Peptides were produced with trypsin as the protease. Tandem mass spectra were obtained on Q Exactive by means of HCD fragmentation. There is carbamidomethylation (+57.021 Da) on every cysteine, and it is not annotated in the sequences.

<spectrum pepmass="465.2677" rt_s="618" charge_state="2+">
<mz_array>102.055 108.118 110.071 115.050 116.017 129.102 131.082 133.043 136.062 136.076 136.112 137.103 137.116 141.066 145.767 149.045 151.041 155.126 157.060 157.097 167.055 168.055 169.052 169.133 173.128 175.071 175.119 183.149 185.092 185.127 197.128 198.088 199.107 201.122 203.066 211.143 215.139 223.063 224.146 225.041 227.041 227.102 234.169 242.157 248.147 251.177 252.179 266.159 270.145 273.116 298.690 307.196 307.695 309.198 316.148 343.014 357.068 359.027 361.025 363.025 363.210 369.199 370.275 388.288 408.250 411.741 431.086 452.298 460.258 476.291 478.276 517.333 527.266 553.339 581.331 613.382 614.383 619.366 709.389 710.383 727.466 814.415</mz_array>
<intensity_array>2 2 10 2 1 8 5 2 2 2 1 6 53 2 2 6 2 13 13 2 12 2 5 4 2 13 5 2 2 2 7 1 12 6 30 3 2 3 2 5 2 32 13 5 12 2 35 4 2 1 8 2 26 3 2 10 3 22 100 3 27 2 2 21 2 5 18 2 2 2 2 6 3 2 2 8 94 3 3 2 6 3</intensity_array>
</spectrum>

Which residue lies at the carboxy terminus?
Lysine, K.

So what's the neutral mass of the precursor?
The expression (m/z − 1.00728) × 2 evaluates to 928.521 Da.

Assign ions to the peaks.
y1 +K[Label:13C(6)15N(2)] 155.13, y2 +P 252.18, y3 +K[Label:13C(6)15N(2)] 388.29, y4 +E 517.33, y5 +P 614.38, y5²⁺ 307.70, y6 +I 727.47, b2 +SD 203.07, b3 +I 316.15, y1-H2O 137.12, y2-H2O 234.17, y3-H2O 370.28, y5-H2O²⁺ 298.69, a2 175.07, int PEK[Label:13C(6)15N(2)] 363.21, int IPEK[Label:13C(6)15N(2)] 476.29, Imm-E 102.06

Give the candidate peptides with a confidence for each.
SDIPEK[Label:13C(6)15N(2)]PK[Label:13C(6)15N(2)] (prob. 99%)

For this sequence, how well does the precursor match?
Referenced to the computed m/z of 465.2673, the error is +0.9 ppm.

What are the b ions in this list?
b2 and b3.

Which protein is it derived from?
Nucleolar transcription factor 1 (UBTF, P17480), residues 193 to 200.

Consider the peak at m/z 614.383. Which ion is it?
At m/z 614.383 the ion is y5, which denotes the last 5 residues (PEKPK), charge 1+.